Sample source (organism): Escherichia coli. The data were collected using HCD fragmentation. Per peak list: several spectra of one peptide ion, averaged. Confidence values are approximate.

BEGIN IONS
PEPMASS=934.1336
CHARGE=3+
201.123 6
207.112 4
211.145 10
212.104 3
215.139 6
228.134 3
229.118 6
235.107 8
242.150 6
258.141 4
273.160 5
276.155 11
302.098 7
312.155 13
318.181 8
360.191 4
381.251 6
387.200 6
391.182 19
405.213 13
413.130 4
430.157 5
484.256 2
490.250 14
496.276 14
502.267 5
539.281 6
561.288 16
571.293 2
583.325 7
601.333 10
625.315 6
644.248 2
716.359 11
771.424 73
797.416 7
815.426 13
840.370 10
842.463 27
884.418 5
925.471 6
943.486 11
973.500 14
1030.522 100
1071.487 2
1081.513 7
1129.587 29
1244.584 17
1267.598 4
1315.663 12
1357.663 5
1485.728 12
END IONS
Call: VAFSPVDVQGEDLQWVGMAPLAVDEK
Confidence: very strong
Modifications: none; Calculated monoisotopic mass: 2799.3789 Da; Intensity explained: 86%; Cleavages seen: 18 of 25; Protein: Uncharacterized N-acetyltransferase YhbS (yhbS, P63417); Location: 57-82; Residues the ladder does not order: V1-F3, G10-D12, W15-V16, P20-L21, E25-K26
Identified fragments: y2 276.155 | y3 391.182 | y4 490.250 | y5 561.288 | y7 771.424 | y8 842.463 | y9 973.500 | y10 1030.522 | y12 1315.663 | b3 318.181 | b4 405.213 | b5 502.267 | b6 601.333 | b7 716.359 | b8 815.426 | b9 943.486 | b12 1244.584 | b13 1357.663 | b14 1485.728 | y2-H2O 258.141 | b4-H2O 387.200 | b5-H2O 484.256 | b6-H2O 583.325 | b8-H2O 797.416 | b9-H2O 925.471 | int. DL-CO 201.123 | int. FS-CO 207.112 | int. PL 211.145 | int. VQ 228.134 | int. DL 229.118 | int. FS 235.107 | int. LQ 242.150 | int. GED 302.098 | int. PVD 312.155 | int. PLAV 381.251 | int. QGED 430.157 | int. PLAVD 496.276 | int. PVDVQ 539.281 | int. PLAVDE 625.315